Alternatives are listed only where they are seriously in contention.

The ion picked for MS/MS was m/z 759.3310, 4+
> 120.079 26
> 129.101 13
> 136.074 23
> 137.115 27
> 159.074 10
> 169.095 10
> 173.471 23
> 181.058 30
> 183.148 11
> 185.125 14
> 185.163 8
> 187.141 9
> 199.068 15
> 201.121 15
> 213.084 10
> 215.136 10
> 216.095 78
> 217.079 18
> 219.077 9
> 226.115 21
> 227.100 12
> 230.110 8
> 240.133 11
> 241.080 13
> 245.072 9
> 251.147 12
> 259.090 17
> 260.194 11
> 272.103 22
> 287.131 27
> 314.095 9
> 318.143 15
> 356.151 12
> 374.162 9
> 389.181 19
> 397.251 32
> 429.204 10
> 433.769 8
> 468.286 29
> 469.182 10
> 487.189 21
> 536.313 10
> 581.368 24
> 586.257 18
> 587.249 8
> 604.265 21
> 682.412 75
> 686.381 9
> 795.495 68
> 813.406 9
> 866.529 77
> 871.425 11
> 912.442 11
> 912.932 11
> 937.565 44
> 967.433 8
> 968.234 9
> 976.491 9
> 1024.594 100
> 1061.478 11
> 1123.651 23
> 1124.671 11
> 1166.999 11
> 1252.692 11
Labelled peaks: y2 at 260.194, y3 at 397.251, y4 at 468.286, y5 at 581.368, y6 at 682.412, y7 at 795.495, y8 at 866.529, y8++ at 433.769, y9 at 937.565, y10 at 1024.594, y11 at 1123.651, y12 at 1252.692, y15++ at 813.406, b2 at 216.095, b3 at 287.131, b4 at 374.162, b6 at 604.265, y1-H2O at 129.101, y17-H3PO4++ at 912.442, y21-H3PO4++ at 1166.999, b2-NH3 at 199.068, b4-H2O at 356.151, b5-H2O at 487.189, b6-H2O at 586.257, b6-NH3 at 587.249, internal-AS at 159.074, internal-AL at 185.125, internal-LT-CO at 187.141, internal-LT at 215.136, internal-DE-CO at 217.079, internal-SM at 219.077, internal-SAA at 230.110, internal-EE-H2O at 241.080, internal-DE at 245.072, internal-HL at 251.147, internal-EE at 259.090, internal-SMV at 318.143, internal-ASMV at 389.181, y17-H3PO4++ isotope at 912.932, y11 isotope at 1124.671
Suggested sequence: SQASMVINS(ph)DT(ph)DDEEEVSAALTLAHLK
Estimated probability: 0.98
Other candidates: none found
PTMs: phosphorylation on S9 and phosphorylation on T11
Theoretical neutral mass: 3033.2927 Da
From protein: Mediator of DNA damage checkpoint protein 1 (MDC1, Q14676)
Organism: Homo sapiens
Precursor neutral mass: 3033.295 Da

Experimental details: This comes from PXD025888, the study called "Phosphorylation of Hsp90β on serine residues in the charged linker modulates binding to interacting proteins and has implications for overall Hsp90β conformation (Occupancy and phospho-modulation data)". The sample was prepared from Homo sapiens. MS instrument: Orbitrap Fusion.